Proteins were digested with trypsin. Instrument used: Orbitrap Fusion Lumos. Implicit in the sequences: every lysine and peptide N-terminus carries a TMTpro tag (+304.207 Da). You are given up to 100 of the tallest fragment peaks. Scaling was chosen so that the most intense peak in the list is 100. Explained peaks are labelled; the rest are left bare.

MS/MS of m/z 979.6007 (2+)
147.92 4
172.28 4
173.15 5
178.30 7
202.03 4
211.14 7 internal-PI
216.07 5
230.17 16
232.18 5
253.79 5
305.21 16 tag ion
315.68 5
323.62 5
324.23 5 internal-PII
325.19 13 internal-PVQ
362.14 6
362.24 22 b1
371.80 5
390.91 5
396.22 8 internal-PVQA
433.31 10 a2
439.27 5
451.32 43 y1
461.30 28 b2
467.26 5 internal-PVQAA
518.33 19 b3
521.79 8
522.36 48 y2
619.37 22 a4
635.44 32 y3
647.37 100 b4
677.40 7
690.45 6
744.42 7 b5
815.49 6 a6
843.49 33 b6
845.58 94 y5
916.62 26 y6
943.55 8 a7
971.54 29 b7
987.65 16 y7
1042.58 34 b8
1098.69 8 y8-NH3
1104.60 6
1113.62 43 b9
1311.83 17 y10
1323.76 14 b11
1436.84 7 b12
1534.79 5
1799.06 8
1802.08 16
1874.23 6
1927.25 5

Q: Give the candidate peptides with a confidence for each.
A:
1. GVGEPVQAAPIIAK 0.99